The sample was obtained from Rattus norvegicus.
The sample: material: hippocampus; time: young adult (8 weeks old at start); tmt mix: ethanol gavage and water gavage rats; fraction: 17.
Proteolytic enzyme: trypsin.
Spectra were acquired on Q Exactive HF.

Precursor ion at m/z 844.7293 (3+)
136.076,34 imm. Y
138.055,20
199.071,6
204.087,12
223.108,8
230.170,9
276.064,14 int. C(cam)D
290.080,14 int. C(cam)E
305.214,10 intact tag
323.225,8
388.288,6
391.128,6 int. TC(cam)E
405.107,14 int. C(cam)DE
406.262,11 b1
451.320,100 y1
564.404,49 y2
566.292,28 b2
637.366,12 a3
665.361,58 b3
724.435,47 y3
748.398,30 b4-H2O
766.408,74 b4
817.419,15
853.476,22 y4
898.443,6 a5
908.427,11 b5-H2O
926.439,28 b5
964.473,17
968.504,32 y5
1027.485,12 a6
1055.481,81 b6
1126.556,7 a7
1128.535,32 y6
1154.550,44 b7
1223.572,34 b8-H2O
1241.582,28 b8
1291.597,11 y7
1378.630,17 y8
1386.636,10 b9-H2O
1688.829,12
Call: (tmtpro)-TC(cam)VTC(cam)EVSYC(cam)DEC(cam)LK(tmtpro) - 99%
Modified residues: a TMTpro tag on the N-terminus, carbamidomethylation on C2, carbamidomethylation on C5, carbamidomethylation on C10, carbamidomethylation on C13 and a TMTpro tag on K15 | Bonds covered: 14 of 14 | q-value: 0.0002 | Protein match: E3 ubiquitin-protein ligase Midline-1 (Mid1, P82458) | Residues: 133-147 | Neutral mass: 2531.166 Da | Order not fixed by the main ion series: none